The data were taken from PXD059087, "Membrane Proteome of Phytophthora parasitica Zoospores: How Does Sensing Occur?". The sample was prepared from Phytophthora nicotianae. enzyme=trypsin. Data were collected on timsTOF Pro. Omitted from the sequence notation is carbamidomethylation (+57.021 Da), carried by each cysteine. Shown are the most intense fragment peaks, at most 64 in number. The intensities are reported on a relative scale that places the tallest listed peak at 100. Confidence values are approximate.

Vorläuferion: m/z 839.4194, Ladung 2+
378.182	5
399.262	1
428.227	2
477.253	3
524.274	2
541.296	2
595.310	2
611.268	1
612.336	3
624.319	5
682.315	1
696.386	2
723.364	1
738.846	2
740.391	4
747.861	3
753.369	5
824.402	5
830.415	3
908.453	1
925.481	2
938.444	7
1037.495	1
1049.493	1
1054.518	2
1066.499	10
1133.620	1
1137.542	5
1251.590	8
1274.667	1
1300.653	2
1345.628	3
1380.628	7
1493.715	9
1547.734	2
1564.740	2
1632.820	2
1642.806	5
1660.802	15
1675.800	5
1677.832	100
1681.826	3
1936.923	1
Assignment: LALENAQNAEFVCAK 0.99
Chemical formula: C72H116N20O24S
Monoisotopic mass: 1676.8192 Da
Precursor error: +3.0 ppm
Bonds covered: 12 of 14
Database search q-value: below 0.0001
Neutral mass: 1676.824 Da
Marked peaks:
y3 378.182
y4 477.253
y5 624.319
y6 753.369
y7 824.402
y8 938.444
y9 1066.499
y10 1137.542
y11 1251.590
y12 1380.628
y13 1493.715
y14 1564.740
b5 541.296
b6 612.336
b7 740.391
b9 925.481
b10 1054.518
b12 1300.653
y9-17 1049.493
y13-17^2+ 738.846
y14-17 1547.734
b5-17 524.274
b6-17 595.310
b7-17 723.364
b9-17 908.453
b10-17 1037.495
prec-18^2+ 830.415
prec 1677.832